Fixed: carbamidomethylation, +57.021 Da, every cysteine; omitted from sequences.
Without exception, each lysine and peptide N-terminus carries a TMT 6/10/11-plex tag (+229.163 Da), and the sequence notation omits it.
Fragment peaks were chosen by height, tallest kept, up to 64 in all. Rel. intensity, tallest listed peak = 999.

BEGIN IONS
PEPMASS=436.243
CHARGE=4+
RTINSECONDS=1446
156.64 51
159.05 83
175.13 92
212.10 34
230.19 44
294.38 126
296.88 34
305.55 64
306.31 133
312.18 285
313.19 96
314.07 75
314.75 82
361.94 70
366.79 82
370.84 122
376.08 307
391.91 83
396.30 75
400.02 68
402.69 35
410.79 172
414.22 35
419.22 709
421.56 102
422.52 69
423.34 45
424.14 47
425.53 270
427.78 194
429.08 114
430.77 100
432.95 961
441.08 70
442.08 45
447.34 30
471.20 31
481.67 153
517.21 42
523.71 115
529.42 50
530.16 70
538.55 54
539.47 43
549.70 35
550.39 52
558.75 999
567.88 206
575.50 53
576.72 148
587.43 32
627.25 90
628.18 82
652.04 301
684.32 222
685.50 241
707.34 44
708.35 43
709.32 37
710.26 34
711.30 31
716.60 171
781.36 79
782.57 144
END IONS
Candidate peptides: {"KYNPPGWEHR": 0.99}
Mods: only the fixed ones
Backbone bonds with an ion: 9 of 9
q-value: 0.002
Protein match: Myotubularin-related protein 5 (Sbf1, Q6ZPE2)
Species: Mus musculus
Precursor neutral mass: 1740.943 Da
Order not shown by the fragments: none
Peaks accounted for:
* 175.13 = y1
* 312.18 = y2
* 441.08 = y3
* 627.25 = y4
* 684.32 = y5
* 781.36 = y6
* 587.43 = b1
* 294.38 = b1 2+
* 376.08 = b2 2+
* 432.95 = b3 2+
* 558.75 = b6 2+
* 159.05 = imm(W)

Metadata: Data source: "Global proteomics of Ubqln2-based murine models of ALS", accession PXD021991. The study covers Homo sapiens and Mus musculus. Conditions of this sample: material: hippocampus; tmt channels: Ubqln2 knockout and wild type littermates mixed; method: TMT10-plex SPS-MS3, Orbitrap Fusion; fraction: 2. Digestion protease: trypsin. The technique used to fragment the peptides was CID. Fragment m/z values are accurate only to about 0.5.